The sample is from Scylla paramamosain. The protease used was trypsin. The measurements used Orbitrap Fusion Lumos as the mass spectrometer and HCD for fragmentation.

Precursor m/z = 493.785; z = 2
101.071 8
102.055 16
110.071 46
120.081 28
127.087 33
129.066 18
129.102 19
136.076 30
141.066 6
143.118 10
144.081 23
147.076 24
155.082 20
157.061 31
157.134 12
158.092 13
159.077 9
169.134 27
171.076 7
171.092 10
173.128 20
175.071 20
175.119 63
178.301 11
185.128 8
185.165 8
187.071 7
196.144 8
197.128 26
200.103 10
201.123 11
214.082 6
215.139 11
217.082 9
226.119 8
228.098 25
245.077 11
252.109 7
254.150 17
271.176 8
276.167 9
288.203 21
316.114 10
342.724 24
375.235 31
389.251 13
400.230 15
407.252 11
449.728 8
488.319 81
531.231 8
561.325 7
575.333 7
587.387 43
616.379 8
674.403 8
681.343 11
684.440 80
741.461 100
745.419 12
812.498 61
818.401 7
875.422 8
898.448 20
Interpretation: QLENIITR
Estimated confidence: highly likely
Also possible: n/a
Mods: none; Formula: C42H75N13O14; Calculated monoisotopic mass: 985.5556 Da; Share of listed intensity explained: 11%; Neutral mass: 985.555 Da; Order not shown by the fragments: Q1-L2, N4-I5
Peak identities:
| m/z | ion |
|---|---|
| 101.071 | a1 |
| 102.055 | imm E |
| 158.092 | y1-NH3 |
| 175.119 | y1 |
| 276.167 | y2 |
| 389.251 | y3 |
| 616.379 | y5 |
| 745.419 | y6 |